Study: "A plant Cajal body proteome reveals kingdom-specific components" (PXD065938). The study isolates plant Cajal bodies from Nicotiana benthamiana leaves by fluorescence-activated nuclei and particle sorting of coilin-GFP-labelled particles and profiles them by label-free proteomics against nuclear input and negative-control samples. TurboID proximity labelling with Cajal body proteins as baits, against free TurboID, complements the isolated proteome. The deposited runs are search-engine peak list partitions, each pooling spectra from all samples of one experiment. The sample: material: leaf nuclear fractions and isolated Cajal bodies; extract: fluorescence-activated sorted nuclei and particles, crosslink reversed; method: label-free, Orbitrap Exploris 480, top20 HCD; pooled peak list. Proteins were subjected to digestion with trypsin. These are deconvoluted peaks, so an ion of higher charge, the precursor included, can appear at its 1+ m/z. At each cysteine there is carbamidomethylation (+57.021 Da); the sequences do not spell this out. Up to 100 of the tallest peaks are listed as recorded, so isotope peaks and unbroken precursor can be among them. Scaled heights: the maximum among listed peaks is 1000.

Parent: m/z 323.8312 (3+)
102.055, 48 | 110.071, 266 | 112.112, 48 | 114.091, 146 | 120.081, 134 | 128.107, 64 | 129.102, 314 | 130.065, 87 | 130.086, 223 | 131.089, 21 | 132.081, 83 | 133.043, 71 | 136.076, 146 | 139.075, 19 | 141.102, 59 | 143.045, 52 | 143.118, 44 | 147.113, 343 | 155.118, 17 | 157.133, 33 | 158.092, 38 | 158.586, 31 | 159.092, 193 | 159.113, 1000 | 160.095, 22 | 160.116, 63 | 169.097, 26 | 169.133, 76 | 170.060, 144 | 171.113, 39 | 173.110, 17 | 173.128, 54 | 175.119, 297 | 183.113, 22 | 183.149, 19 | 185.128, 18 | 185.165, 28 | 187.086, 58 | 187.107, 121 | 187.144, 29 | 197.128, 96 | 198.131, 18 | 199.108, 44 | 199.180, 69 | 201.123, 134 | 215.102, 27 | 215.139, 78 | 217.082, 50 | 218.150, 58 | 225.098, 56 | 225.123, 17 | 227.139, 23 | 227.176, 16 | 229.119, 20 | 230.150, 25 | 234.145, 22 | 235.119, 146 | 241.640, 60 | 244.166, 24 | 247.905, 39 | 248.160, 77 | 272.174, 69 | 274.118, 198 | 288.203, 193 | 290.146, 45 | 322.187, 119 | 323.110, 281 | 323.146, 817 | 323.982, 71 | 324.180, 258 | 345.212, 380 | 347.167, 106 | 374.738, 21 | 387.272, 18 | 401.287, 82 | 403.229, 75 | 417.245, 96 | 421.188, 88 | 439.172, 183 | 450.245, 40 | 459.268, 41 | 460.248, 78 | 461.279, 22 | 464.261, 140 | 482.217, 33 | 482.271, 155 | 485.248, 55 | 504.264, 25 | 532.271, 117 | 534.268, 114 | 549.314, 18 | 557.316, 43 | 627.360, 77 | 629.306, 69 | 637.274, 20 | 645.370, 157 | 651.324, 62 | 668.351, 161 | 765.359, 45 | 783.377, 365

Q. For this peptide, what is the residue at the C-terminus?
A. Lysine, written K.

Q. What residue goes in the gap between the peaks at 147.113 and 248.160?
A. A difference of 101.047 is observed; it matches threonine (T), residue mass 101.048.

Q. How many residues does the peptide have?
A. The peptide is 8 residues long.

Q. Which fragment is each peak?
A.
imm. H	110.071
y1-H2O	129.102
y1-NH3	130.086
y1-NH3 isotope	131.089
y1	147.113
imm. W	159.092
a2	159.113
imm. W isotope	160.095
a2 isotope	160.116
b2-H2O	169.097
internal PT-CO	171.113
y3²⁺	173.110
b2	187.107
internal PT	199.108
internal VD	215.102
y2-H2O	230.150
internal HP	235.119
y4²⁺	241.640
y2	248.160
y3	345.212
internal DWH	439.172
y4-H2O	464.261
y4	482.271
y5-NH3	651.324
y5	668.351
y6	783.377

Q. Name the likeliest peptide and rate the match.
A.
  SVDWHPTK (99%)

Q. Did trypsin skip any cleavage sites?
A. It has none.

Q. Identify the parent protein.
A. Flowering time control protein FY isoform X1 (LOC104232186, A0A1U7WYD9, Nicotiana sylvestris), residues 289 to 296; the same sequence is also encoded elsewhere (other genes: 2).

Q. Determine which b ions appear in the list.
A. b2.

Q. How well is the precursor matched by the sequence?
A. The error is +0.2 ppm, given a calculated m/z of 323.8311.